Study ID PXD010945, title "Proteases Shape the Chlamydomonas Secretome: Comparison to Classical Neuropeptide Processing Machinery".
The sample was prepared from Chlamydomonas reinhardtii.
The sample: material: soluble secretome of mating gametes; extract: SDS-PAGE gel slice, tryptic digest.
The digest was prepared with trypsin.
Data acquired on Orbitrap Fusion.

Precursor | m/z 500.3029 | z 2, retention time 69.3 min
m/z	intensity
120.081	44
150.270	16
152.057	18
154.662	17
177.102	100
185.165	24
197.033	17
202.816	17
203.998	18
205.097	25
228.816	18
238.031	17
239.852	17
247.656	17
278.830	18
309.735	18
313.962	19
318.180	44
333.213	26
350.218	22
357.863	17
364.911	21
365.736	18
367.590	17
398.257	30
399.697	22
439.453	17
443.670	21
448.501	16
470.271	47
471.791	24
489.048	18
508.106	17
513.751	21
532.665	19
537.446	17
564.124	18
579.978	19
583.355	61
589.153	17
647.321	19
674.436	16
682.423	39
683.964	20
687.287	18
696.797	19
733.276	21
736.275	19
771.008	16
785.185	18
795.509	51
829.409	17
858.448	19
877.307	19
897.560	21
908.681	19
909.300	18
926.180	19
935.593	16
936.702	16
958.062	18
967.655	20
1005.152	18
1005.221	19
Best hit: GFLVLHSVK
Confidence: 0.99
Modifications: none
Elemental formula: C48H78N12O11
Matched intensity: 35%
Cleavages seen: 6 of 8
Neutral mass: 998.591 Da
Fragment matches: 120.081: imm F, 177.102: a2, 205.097: b2, 318.180: b3, 333.213: y3, 350.218: VLH internal, 398.257: y7²⁺, 470.271: y4, 471.791: y8²⁺, 583.355: y5, 682.423: y6, 795.509: y7